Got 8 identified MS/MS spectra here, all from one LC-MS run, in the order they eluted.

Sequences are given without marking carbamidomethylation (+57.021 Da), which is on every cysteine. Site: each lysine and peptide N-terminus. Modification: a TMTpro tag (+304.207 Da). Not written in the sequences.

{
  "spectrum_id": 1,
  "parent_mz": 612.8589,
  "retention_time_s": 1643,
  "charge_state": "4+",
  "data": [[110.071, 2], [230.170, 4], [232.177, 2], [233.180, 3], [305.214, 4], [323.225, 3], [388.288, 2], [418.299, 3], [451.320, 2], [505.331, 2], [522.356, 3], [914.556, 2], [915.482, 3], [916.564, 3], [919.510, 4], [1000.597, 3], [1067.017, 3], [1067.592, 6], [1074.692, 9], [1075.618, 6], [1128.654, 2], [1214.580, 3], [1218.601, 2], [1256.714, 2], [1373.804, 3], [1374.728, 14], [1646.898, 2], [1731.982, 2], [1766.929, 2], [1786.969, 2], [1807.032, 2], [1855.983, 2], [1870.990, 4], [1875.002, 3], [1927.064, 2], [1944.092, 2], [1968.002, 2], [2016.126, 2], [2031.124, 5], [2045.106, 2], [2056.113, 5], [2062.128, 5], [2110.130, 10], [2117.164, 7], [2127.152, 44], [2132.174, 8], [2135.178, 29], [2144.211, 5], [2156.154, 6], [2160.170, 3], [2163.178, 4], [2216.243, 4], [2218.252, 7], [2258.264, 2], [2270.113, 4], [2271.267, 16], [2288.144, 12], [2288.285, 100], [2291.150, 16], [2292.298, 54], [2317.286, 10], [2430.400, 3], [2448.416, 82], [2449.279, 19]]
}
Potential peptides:
1) LSHKPSDRPNGEAK (probable, 90%)
Mods: only the fixed ones | Monoisotopic mass: 2447.4066 Da | Precursor mass error: -0.1 ppm | Explained intensity: 25% | Neutral mass: 2447.406 Da
Labelled peaks: imm(H) 110.071 | intact tag 305.214 | b1+ 418.299 | y1+ 451.320 | b2+ 505.331 | y2+ 522.356 | y6+ 919.510 | b4+ 1074.692 | y7+ 1075.618 | b7+ 1373.804 | y10+ 1374.728 | y11+ 1807.032 | b12+ 1927.064 | y12+ 1944.092 | y13+ 2031.124 | precursor+ 2448.416

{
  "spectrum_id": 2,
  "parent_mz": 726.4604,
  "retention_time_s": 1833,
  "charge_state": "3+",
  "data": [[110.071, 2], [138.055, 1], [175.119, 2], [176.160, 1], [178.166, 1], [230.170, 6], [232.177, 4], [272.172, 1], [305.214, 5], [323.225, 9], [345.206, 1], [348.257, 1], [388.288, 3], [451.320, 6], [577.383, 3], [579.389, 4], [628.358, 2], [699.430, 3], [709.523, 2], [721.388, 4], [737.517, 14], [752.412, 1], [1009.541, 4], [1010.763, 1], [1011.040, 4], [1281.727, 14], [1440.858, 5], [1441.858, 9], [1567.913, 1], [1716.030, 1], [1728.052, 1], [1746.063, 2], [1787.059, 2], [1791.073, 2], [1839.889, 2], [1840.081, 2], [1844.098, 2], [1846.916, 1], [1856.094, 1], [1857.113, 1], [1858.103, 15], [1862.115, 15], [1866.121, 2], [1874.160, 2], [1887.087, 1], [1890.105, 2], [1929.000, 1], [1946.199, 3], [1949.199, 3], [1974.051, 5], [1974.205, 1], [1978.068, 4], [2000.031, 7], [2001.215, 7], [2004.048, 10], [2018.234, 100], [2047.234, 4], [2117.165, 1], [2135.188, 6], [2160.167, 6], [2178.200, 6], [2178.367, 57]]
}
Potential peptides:
1) KPTTEEKK (probable, 85%)
Mods: only the fixed ones | Monoisotopic mass: 2176.3573 Da | Precursor mass error: +0.9 ppm | Explained intensity: 8% | Neutral mass: 2176.359 Da
Labelled peaks: intact tag 305.214 | y1+ 451.320 | a1+ 709.523 | b1+ 737.517 | y7+ 1440.858

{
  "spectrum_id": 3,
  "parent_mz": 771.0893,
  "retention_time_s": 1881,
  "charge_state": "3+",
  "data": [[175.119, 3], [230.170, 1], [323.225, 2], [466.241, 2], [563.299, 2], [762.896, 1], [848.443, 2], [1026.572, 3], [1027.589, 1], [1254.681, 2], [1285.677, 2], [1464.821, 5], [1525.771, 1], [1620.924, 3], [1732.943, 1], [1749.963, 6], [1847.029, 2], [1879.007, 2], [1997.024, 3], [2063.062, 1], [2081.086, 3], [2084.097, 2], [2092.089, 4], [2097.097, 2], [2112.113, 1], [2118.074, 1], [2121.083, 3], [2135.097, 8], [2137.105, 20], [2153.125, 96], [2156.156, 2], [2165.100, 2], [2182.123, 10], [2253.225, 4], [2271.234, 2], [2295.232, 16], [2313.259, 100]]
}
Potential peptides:
1) EEERPLPEKEYQR (probable, 90%)
Mods: only the fixed ones | Monoisotopic mass: 2310.2465 Da | Precursor mass error: -0.2 ppm | Explained intensity: 3% | Source protein: Potassium voltage-gated channel subfamily A member 1 (Kcna1, P10499) | Neutral mass: 2310.246 Da
Labelled peaks: y1+ 175.119 | y3+ 466.241 | b2+ 563.299 | b4+ 848.443 | y5+ 1027.589

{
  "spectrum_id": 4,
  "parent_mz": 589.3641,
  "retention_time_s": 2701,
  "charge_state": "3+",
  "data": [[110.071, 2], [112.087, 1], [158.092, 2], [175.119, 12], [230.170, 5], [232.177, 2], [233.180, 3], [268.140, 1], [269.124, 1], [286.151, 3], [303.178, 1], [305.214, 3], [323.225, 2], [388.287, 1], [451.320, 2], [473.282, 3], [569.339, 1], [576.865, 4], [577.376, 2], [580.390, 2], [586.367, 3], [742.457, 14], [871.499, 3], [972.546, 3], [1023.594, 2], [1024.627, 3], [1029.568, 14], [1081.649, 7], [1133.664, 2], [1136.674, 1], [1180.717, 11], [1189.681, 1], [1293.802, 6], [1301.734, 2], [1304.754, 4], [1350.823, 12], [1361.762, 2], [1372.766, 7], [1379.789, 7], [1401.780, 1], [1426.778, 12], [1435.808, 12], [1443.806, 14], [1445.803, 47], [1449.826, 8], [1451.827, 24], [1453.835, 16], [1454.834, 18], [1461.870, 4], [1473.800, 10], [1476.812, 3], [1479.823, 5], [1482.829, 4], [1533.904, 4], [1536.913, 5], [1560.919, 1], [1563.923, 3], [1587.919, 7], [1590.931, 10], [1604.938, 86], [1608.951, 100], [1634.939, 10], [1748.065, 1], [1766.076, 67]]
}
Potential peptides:
1) KGTEGVLGLQR (secure, 99%)
Mods: only the fixed ones | Monoisotopic mass: 1765.0707 Da | Precursor mass error: -0.1 ppm | Explained intensity: 27% | Source protein: Protein phosphatase 1 regulatory subunit (Ppp1r12c, A0A0G2K4R1) | Neutral mass: 1765.070 Da
Labelled peaks: imm(R-NH3) 112.087 | y1-NH3+ 158.092 | y1+ 175.119 | y2-NH3+ 286.151 | y2+ 303.178 | intact tag 305.214 | y4+ 473.282 | y5-NH3+ 569.339 | y5+ 586.367 | y7+ 742.457 | y8+ 871.499 | y9+ 972.546 | b4+ 1024.627 | y10+ 1029.568 | b5+ 1081.649 | b6+ 1180.717 | b7+ 1293.802 | b8+ 1350.823 | precursor+ 1766.076

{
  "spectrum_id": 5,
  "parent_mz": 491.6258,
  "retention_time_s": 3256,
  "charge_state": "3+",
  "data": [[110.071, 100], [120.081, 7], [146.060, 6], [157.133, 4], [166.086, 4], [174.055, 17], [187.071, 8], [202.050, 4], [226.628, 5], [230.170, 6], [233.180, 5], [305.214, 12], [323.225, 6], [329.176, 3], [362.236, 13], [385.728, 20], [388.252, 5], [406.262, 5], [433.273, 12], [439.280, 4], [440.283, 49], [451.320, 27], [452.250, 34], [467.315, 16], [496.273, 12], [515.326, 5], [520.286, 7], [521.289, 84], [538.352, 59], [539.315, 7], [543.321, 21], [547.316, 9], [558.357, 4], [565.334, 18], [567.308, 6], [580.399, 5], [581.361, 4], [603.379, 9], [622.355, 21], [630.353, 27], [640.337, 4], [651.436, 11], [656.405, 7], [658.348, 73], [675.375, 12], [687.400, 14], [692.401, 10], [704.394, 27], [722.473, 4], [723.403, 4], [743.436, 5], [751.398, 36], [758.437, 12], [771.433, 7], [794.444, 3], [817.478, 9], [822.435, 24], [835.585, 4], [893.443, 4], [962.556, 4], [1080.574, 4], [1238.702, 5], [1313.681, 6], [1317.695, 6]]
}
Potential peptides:
1) M[Oxidation]LGEALSK (secure, 99%)
Mods: oxidation on M1 | Monoisotopic mass: 1471.8565 Da | Precursor mass error: -0.7 ppm | Explained intensity: 29% | Source protein: Prohibitin-2 (Phb2, Q5XIH7) | Neutral mass: 1471.856 Da
Labelled peaks: intact tag 305.214 | y1+ 451.320 | b1+ 452.250 | y2+ 538.352 | b3-CH4SO+ 558.357 | b2+ 565.334 | b3+ 622.355 | y3+ 651.436 | b4-CH4SO+ 687.400 | y4+ 722.473 | a4+ 723.403 | b4+ 751.398 | b5-CH4SO+ 758.437 | a5+ 794.444 | b5+ 822.435

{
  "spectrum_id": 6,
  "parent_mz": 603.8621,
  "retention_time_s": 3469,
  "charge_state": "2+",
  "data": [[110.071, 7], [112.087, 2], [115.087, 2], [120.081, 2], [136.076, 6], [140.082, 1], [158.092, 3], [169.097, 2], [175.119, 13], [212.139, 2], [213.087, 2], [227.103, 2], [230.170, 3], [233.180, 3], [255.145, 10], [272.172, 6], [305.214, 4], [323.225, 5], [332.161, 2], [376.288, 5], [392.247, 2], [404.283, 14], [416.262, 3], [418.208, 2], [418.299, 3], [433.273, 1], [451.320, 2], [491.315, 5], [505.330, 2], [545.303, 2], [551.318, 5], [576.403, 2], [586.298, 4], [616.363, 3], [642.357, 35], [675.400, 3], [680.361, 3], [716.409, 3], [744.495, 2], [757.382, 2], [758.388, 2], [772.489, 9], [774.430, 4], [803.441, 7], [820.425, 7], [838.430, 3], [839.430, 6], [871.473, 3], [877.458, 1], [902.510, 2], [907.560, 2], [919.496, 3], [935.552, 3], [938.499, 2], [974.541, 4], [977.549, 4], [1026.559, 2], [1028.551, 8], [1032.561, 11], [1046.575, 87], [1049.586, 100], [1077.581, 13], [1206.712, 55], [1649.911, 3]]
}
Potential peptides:
1) VSLPAYPR (secure, 99%)
Mods: only the fixed ones | Monoisotopic mass: 1205.7093 Da | Precursor mass error: +0.3 ppm | Explained intensity: 30% | Source protein: Neurocan core protein (Ncan, P55067) | Neutral mass: 1205.710 Da
Labelled peaks: imm(R-NH3) 112.087 | imm(Y) 136.076 | y1-NH3+ 158.092 | y1+ 175.119 | y2-NH3+ 255.145 | y2+ 272.172 | intact tag 305.214 | a1+ 376.288 | b1+ 404.283 | y3-NH3+ 418.208 | b2+ 491.315 | a3+ 576.403 | y5-NH3+ 586.298 | y6+ 716.409 | a5+ 744.495 | b5+ 772.489 | y7+ 803.441 | a6+ 907.560 | b6+ 935.552 | precursor+ 1206.712

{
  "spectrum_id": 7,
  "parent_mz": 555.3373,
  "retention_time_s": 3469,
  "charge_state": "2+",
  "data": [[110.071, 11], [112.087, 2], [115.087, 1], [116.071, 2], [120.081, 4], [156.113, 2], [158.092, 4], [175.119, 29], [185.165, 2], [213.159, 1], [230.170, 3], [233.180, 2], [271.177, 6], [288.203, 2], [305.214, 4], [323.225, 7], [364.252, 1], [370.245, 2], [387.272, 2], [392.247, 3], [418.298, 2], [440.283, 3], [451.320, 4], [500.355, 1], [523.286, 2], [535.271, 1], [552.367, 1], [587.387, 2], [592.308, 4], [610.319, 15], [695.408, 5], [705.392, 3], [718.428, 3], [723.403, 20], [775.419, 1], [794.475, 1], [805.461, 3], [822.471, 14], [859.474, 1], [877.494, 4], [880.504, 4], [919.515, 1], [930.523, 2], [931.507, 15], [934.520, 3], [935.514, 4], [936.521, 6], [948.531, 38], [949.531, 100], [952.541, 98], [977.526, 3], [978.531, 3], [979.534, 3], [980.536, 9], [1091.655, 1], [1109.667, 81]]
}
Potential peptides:
1) SMSIVLR (secure, 99%)
Mods: only the fixed ones | Monoisotopic mass: 1108.6599 Da | Precursor mass error: +0.1 ppm | Explained intensity: 37% | Neutral mass: 1108.660 Da
Labelled peaks: imm(R-NH3) 112.087 | y1-NH3+ 158.092 | y1+ 175.119 | y2-NH3+ 271.177 | y2+ 288.203 | intact tag 305.214 | a1+ 364.252 | y3-NH3+ 370.245 | y3+ 387.272 | b1+ 392.247 | y4+ 500.355 | b2+ 523.286 | y5+ 587.387 | b3-H2O+ 592.308 | b3+ 610.319 | a4+ 695.408 | b4-H2O+ 705.392 | y6+ 718.428 | b4+ 723.403 | a5+ 794.475 | b5+ 822.471 | precursor+ 1109.667

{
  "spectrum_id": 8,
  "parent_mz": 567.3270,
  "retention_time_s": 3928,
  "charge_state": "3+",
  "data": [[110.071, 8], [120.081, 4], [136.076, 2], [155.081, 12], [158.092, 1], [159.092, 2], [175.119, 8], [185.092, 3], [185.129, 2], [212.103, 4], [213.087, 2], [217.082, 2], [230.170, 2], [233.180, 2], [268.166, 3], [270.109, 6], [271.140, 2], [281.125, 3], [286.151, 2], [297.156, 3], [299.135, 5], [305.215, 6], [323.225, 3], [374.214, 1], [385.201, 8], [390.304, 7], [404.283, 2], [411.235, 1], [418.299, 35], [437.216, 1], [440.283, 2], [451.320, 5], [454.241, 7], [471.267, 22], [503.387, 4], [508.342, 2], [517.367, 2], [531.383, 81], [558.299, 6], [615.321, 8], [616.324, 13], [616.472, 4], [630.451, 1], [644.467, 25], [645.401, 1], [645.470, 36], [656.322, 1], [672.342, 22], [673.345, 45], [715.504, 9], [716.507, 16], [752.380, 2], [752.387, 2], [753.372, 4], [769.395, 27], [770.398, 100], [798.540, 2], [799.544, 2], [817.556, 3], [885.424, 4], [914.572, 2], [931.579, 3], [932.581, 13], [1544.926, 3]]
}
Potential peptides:
1) LLLATDPGGSPAQR (secure, 99%)
Mods: only the fixed ones | Monoisotopic mass: 1698.9589 Da | Precursor mass error: +0.1 ppm | Explained intensity: 53% | Source protein: Alpha-tubulin N-acetyltransferase 1 (Atat1, Q6MG11) | Neutral mass: 1698.959 Da
Labelled peaks: internal PG 155.081 | y1-NH3+ 158.092 | y1+ 175.119 | internal SP 185.092 | internal LA 185.129 | internal PGG 212.103 | internal DP 213.087 | internal TD 217.082 | internal DPG 270.109 | y5-NH3++ 271.140 | y2-NH3+ 286.151 | internal PAQ 297.156 | internal PGGS 299.135 | intact tag 305.215 | y3+ 374.214 | y8++ 385.201 | a1+ 390.304 | b1+ 418.299 | y4-NH3+ 454.241 | y4+ 471.267 | a2+ 503.387 | b2+ 531.383 | y5+ 558.299 | y6+ 615.321 | a3+ 616.472 | b3+ 644.467 | y7+ 672.342 | b4+ 715.504 | y8+ 769.395 | b5-H2O+ 798.540 | b6+ 931.579

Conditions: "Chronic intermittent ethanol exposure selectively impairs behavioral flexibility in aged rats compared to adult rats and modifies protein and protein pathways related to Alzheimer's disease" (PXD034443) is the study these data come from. Organism of origin: Rattus norvegicus. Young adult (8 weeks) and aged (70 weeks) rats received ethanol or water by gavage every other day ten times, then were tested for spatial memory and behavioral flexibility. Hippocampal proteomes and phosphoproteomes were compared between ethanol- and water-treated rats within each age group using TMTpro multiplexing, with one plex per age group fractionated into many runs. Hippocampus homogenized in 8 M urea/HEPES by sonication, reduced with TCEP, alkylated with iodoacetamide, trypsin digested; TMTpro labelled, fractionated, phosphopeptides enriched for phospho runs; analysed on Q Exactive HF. Conditions of this sample: material: hippocampus; time: aged (70 weeks old at start); tmt mix: ethanol gavage and water gavage rats; fraction: 12. The proteins had been digested by trypsin. What were the spectra measured on? Q Exactive HF.